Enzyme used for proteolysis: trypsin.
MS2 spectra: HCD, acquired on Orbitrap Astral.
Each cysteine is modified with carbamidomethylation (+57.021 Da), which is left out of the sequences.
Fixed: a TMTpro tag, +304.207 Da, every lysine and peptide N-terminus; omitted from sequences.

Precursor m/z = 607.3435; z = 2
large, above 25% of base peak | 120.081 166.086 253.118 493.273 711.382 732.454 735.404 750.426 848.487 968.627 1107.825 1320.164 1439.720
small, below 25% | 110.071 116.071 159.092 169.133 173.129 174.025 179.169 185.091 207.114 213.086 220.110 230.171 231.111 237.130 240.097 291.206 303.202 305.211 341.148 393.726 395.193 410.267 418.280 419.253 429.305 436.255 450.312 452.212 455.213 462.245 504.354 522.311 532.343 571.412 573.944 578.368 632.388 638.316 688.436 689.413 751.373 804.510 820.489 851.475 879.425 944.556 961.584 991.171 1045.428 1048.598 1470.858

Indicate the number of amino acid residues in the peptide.
Peptide length = 8 residues.

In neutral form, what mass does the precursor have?
The m/z less the proton mass (1.00728), all multiplied by 2, is 1212.672 Da.

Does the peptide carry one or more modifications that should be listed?
No modification to report.

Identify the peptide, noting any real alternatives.
MGIEILSF - confident

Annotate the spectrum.
166.086 y1 +F, 253.118 y2 +S, 436.255 b1 +M, 493.273 b2 +G, 735.404 b4 +IE, 848.487 b5 +I, 1048.598 b7 +LS, 578.368 a3, 820.489 a5, 120.081 imm F, 305.211 tag ion

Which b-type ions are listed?
b1, b2, b4, b5 and b7.

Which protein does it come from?
Flotillin-2 (FLOT2, Q14254), residues 145 to 152.

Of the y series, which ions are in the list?
y1 and y2.

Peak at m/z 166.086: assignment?
Identity of m/z 166.086: y1 - the last residue (F), charge 1+.